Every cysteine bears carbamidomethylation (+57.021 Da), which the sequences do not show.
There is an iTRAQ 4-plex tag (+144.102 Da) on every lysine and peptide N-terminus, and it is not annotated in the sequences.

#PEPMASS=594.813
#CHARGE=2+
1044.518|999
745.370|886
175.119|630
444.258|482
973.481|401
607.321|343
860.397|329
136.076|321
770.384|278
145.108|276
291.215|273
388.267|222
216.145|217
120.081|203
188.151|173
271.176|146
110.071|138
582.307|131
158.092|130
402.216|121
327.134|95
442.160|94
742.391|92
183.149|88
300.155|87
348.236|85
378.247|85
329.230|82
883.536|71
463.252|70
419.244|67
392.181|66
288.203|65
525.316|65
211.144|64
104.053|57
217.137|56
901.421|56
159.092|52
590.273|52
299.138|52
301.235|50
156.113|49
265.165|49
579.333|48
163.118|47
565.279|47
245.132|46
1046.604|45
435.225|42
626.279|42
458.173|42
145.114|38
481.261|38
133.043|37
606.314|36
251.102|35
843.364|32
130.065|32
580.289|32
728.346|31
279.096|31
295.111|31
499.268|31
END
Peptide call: ALDYYMLR (99%)
Molecular formula: C52[13C]3H85N12[15N]O14S
Intensity explained: 66%
Backbone bonds with an ion: 7 of 7
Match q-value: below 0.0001
Protein match: Talin-1 (Tln1, P26039)
Residues whose order the peaks leave open: none
Labelled peaks: Imm-M (104.05), Imm-Y (136.08), whole tag (145.11), y(1)-NH3 (158.09), y(1) (175.12), a(1) (188.15), b(1) (216.15), int(ML-CO) (217.14), int(ML) (245.13), int(DY-CO) (251.10), y(2)-NH3 (271.18), int(DY) (279.10), y(2) (288.20), int(YM) (295.11), int(YY-CO) (299.14), a(2) (301.24), int(YY) (327.13), b(2) (329.23), int(LDY) (392.18), y(3)-NH3 (402.22), y(3) (419.24), int(DYY) (442.16), b(3) (444.26), int(YYM) (458.17), y(4)-NH3 (565.28), y(4) (582.31), b(4) (607.32), y(5)-NH3 (728.35), a(5) (742.39), y(5) (745.37), b(5) (770.38), y(6)-NH3 (843.36), y(6) (860.40), b(6) (901.42), y(7) (973.48)

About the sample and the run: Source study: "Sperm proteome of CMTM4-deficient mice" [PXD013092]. The analysed material came from Mus musculus. Conditions of this sample: material: sperm; itraq mix: Cmtm4 knockout and wild type. The enzyme used for digestion was trypsin. Acquisition instrument: Q Exactive.